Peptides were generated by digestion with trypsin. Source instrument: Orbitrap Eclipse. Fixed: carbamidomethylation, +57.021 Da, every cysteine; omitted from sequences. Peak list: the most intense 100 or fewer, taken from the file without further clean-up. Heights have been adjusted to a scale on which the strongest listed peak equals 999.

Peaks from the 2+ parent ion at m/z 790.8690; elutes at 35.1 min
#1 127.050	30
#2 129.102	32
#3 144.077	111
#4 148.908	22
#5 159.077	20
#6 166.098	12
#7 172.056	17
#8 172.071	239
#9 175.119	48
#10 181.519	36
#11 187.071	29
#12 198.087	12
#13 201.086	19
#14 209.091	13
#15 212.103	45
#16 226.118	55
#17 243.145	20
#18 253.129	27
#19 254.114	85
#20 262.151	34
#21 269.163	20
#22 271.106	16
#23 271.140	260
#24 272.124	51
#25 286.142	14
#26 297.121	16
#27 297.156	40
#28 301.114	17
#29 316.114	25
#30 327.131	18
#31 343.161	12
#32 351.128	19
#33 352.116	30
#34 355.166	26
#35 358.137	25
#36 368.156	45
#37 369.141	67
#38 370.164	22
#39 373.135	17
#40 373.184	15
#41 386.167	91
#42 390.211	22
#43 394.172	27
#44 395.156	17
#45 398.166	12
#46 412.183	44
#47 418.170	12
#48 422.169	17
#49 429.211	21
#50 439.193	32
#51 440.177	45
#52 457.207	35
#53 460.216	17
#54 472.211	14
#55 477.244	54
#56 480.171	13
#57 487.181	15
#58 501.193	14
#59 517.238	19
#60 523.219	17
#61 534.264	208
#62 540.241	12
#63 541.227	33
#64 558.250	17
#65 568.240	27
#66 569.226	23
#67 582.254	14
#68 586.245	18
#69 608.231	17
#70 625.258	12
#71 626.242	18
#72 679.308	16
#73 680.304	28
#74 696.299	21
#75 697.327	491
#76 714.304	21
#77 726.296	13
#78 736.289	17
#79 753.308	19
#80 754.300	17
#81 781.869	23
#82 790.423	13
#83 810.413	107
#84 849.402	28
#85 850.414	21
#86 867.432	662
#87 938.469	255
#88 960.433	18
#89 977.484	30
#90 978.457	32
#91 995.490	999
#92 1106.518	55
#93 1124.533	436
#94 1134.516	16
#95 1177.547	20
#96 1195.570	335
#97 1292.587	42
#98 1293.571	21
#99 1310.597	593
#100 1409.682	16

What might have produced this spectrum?
1. NGVDAEGAGIYGSQSR, 0.99

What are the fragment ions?
175.119 [y1 +R] | 262.151 [y2 +S] | 390.211 [y3 +Q] | 477.244 [y4 +S] | 534.264 [y5 +G] | 697.327 [y6 +Y] | 810.413 [y7 +I] | 867.432 [y8 +G] | 938.469 [y9 +A] | 995.490 [y10 +G] | 1124.533 [y11 +E] | 1195.570 [y12 +A] | 1310.597 [y13 +D] | 172.071 [b2 +NG] | 271.140 [b3 +V] | 386.167 [b4 +D] | 457.207 [b5 +A] | 586.245 [b6 +E] | 714.304 [b8 +GA] | 373.184 [y3-17] | 460.216 [y4-17] | 517.238 [y5-17] | 680.304 [y6-17] | 977.484 [y10-18] | 978.457 [y10-17] | 1106.518 [y11-18] | 1292.587 [y13-18] | 1293.571 [y13-17] | 253.129 [b3-18] | 254.114 [b3-17] | 368.156 [b4-18] | 369.141 [b4-17] | 439.193 [b5-18] | 440.177 [b5-17] | 568.240 [b6-18] | 569.226 [b6-17] | 625.258 [b7-18] | 626.242 [b7-17] | 696.299 [b8-18] | 754.300 [b9-17] | 144.077 [a2] | 243.145 [a3] | 429.211 [a5] | 558.250 [a6] | 781.869 [p-18^2] | 159.077 [internal-DA-28] | 187.071 [internal-DA] | 201.086 [internal-AE] | 272.124 [internal-GVD] | 286.142 [internal-VDA] | 316.114 [internal-DAE] | 343.161 [internal-GVDA] | 373.135 [internal-DAEG]

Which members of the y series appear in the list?
y1, y2, y3, y4, y5, y6, y7, y8, y9, y10, y11, y12 and y13.